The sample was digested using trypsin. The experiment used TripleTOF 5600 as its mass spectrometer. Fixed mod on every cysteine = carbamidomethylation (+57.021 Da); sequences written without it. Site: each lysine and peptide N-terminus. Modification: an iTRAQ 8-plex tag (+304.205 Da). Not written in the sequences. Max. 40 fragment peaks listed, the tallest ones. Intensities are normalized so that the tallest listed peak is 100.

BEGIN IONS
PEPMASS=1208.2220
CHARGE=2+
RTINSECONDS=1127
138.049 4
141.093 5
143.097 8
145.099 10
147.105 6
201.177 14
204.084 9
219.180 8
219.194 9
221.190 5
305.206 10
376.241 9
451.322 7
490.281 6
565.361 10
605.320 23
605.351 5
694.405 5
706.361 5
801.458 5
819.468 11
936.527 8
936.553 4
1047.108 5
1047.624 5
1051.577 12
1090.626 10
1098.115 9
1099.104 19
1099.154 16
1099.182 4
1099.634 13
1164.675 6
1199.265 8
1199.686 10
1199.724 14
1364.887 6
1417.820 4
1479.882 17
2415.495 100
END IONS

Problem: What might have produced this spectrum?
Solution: ANDTIKLDLEENK (99%)

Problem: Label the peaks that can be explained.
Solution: y1 451.322, y2 565.361, b3 605.320, y3 694.405, b4 706.361, y5 936.527, y6 1051.577, precursor-NH3++ 1199.686, b8 1479.882

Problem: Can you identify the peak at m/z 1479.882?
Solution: At m/z 1479.882 the ion is b8, which denotes the first 8 residues (ANDTIKLD), charge 1+.

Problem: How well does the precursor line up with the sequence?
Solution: m/z (calc) = 1208.1965; error = +21.1 ppm.

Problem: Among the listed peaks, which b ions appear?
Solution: b3, b4 and b8.

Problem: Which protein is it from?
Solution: 40S ribosomal protein S4 (Ahy_B09g098635, A0A444XRT3), residues 156 to 168 (other genes whose proteins hold it: 2).